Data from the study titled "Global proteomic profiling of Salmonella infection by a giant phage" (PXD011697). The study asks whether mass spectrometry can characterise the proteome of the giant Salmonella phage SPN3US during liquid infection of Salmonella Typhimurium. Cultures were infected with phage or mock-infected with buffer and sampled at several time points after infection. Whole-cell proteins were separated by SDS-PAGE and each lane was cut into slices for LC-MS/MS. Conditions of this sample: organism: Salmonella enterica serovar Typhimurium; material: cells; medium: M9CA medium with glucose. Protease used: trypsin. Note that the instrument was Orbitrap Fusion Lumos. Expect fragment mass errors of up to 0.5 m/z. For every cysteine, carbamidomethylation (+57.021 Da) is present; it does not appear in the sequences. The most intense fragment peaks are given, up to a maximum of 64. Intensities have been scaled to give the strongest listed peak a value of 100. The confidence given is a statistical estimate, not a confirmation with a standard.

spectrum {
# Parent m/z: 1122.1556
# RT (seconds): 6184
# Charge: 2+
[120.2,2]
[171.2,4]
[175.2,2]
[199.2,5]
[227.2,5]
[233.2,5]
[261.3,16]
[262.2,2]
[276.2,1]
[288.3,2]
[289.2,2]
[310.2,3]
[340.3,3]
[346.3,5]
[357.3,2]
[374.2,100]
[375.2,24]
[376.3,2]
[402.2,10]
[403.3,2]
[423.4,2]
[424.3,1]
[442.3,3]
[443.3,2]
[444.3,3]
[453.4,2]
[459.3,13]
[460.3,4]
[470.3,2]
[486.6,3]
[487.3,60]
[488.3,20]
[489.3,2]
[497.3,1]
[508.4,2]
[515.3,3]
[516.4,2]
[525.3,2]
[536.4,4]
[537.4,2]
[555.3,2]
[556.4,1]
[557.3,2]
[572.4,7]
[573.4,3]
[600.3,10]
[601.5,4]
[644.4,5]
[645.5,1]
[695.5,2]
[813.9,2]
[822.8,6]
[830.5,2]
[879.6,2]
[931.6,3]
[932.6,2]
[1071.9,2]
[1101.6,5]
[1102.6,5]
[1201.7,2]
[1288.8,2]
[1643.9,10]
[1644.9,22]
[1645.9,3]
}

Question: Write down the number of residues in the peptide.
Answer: Residues: 22.

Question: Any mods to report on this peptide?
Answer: Yes, specifically oxidation on M3.

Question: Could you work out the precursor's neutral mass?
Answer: Mass (neutral) 2242.297 Da, computed as (m/z − 1.00728) × 2.

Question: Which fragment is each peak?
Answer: 374.2 b3 | 487.3 b4 | 375.2 b3 M+1 | 488.3 b4 M+1 | 459.3 a4 | 600.3 b5 | 1643.9 y17 | 572.4 a5 | 227.2 b2 | 199.2 a2 | 1101.6 y11 | 644.4 y6 | 346.3 a3 | 601.5 b5 M+1 | 444.3 y4 | 931.6 y9 | 830.5 y8 | 175.2 y1 | 932.6 y9 M+1 | 557.3 y5 | 645.5 y6 M+1

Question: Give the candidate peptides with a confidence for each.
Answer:
* IIM(ox)LIPTGTSVGLTSVSLGVIR (almost certain)

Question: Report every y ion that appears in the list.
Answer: y1, y4, y5, y6, y8, y9, y11 and y17.

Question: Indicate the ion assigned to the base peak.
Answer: m/z 374.2 is assigned as b3, that is, the first 3 residues (IIM), charge 1+.

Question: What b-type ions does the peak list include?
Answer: b2, b3, b4 and b5.